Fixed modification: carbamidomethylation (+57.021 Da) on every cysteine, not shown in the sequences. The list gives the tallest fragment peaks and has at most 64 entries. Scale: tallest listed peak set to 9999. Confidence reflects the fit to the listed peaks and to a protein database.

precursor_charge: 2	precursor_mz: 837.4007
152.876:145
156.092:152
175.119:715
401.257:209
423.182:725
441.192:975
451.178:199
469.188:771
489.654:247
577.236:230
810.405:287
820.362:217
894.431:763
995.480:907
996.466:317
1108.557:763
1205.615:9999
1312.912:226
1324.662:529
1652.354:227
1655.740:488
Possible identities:
  EAMHPLTSPYVTGDR 90%
Mods: none
Precursor error: -0.6 ppm
Bonds covered: 5 of 14
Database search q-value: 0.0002
From protein: Trifunctional purine biosynthetic protein adenosine-3 (LOC113499068, A0A7E5W3W1)
Explained peaks:
175.119 → y1 +R
894.431 → y8
995.480 → y9 +T
1108.557 → y10 +L
1205.615 → y11 +P
469.188 → b4
1324.662 → y12-H2O
451.178 → b4-H2O
441.192 → a4

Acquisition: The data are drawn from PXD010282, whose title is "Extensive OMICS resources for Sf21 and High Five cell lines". Organisms in this study: Spodoptera frugiperda and Trichoplusia ni. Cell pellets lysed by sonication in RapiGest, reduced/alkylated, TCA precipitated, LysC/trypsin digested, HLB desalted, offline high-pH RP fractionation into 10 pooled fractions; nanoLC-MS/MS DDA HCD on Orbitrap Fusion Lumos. Recorded for this sample: strain: High Five; material: cells; extract: tryptic peptides, high pH reversed-phase prefractionated; method: MaxQuant Andromeda peak list, HCD FTMS. Proteins were subjected to digestion with trypsin. Where isotope peaks gave a fragment's charge, it was converted to its singly charged m/z.